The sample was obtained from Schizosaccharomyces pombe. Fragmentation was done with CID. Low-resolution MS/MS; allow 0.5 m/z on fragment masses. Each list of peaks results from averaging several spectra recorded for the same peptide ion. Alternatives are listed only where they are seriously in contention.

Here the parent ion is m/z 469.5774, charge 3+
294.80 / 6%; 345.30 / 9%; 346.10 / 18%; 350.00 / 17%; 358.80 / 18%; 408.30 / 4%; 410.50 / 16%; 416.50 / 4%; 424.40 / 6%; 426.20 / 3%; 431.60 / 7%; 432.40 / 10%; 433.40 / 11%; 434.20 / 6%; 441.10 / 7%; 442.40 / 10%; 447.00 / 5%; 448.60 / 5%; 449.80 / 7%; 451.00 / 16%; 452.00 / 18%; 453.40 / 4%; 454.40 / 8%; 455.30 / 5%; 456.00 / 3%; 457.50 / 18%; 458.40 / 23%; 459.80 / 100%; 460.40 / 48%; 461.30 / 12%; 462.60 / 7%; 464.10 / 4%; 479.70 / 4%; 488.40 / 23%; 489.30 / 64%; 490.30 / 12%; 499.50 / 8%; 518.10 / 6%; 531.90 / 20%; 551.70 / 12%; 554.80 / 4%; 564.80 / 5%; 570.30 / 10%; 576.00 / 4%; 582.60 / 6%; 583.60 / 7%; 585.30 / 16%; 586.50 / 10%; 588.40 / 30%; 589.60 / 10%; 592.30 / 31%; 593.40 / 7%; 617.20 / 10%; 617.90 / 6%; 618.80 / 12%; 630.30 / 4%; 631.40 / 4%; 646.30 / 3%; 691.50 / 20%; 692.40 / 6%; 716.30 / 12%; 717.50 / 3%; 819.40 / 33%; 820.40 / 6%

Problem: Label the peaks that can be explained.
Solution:
345.30 → y3 +GIR
432.40 → y4 +S
489.30 → y5 +G
588.40 → y6 +V
294.80 → y6 2+
716.30 → y7 +Q
358.80 → y7 2+
408.30 → y8 2+ +V
592.30 → b5
691.50 → b6 +V
819.40 → b7 +Q
410.50 → b7 2+
459.80 → b8 2+ +V
488.40 → b9 2+ +G
531.90 → b10 2+ +S
451.00 → b8-H2O 2+
490.30 → y5 isotope
589.60 → y6 isotope
593.40 → b5 isotope
692.40 → b6 isotope
820.40 → b7 isotope

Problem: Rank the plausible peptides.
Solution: HGYYAVQVGSGIR
Conf.: secure

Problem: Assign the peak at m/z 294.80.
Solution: The ion at m/z 294.80 is y6 2+, corresponding to the last 6 residues (VGSGIR), charge 2+.